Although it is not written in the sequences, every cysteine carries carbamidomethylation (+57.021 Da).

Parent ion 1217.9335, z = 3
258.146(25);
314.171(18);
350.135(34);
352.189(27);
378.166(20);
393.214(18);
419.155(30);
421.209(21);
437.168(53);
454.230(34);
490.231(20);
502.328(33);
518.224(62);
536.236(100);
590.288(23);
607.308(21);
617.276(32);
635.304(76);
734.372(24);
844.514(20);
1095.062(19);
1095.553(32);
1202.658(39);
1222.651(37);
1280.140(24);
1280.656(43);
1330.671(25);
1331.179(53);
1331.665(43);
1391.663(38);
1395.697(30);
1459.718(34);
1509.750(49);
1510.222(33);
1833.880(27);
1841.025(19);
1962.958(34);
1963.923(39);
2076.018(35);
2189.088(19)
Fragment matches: 258.15 is b3, 314.17 is DVV internal, 350.14 is AYD internal, 378.17 is YDV internal, 393.21 is a4, 421.21 is b4, 437.17 is SAYD internal, 502.33 is y4, 518.22 is b5-H2O, 536.24 is b5, 607.31 is a6, 635.30 is b6, 734.37 is b7, 844.51 is y7, 1095.06 is y18²⁺, 1202.66 is y10, 1222.65 is y21²⁺, 1280.14 is y22²⁺, 1330.67 is y23²⁺, 1331.18 is y23²⁺ iso1, 1459.72 is y25²⁺, 1833.88 is y15, 1962.96 is y16, 2076.02 is y17, 2189.09 is y18
Ranking:
#1 VSAYDVVEETN[Deamidated]GVVLLECNEEVTQEKVDELLK, probable
Modifications: deamidation on N11; Calculated monoisotopic mass: 3650.7761 Da; Precursor mass error: +0.7 ppm; Bonds covered: 15 of 31; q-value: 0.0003; From protein: DNA-directed RNA polymerase subunit beta (rpoB, Q1D7U3); Position in protein: 318-349; Protein's organism: Myxococcus xanthus; Residues whose order the peaks leave open: V1-A3, G12-V14, C18-V22, T23-E25, K26-D28, E29-K32

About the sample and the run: The sample was obtained from Myxococcus xanthus DK 1622. Experimental condition: strain: DK1622 derivative. Peptides were generated by digestion with trypsin. Run on Q Exactive.